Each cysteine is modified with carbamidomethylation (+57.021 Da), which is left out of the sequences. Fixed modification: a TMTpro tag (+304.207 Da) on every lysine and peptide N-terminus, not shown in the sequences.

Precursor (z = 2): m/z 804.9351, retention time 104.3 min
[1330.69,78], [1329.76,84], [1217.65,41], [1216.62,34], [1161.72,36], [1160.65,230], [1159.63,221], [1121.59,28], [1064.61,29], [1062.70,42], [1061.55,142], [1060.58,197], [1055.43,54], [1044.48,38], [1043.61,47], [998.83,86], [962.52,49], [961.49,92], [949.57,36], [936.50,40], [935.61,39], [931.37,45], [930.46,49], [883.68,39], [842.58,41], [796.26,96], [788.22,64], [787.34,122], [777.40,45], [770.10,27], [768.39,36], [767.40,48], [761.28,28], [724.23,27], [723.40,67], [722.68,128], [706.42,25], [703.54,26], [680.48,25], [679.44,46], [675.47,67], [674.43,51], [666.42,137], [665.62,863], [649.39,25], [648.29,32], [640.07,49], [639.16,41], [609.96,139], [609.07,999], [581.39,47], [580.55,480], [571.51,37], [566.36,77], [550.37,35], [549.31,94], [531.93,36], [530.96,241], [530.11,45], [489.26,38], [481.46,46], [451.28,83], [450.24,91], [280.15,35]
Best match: ALPDMEVVGLNF
Est. probability: 90%
Mass error: +0.2 ppm; Matched intensity: 21%; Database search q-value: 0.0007; Protein match: Cytoplasmic dynein 1 heavy chain 1 (DYNC1H1, Q14204); Location: 2611-2622; Protein's organism: Homo sapiens
Assigned peaks: 280.15 (y2), 450.24 (y4), 489.26 (b2), 549.31 (y5), 550.37 (y5 isotope), 648.29 (y6), 777.40 (y7), 796.26 (p-H2O++), 961.49 (b6), 962.52 (b6 isotope), 1060.58 (b7), 1061.55 (b7 isotope), 1159.63 (b8), 1329.76 (b10), 1330.69 (b10 isotope)

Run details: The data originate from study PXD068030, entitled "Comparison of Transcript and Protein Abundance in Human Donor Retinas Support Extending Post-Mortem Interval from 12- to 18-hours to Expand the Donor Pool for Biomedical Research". The sample under study is from Homo sapiens. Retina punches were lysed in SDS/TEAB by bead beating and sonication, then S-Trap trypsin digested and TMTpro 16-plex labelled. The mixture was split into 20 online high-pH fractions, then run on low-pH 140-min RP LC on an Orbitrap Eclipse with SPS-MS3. Sample details: material: retina (macular punch inferior to fovea); mixed in multiplex: post-mortem interval 12 h and 18 h, 7 donors; fraction: high pH fraction 26% acetonitrile. Digest: trypsin. Instrument used: Orbitrap Eclipse. Fragmentation used: CID. Expect fragment mass errors of up to 0.5 m/z.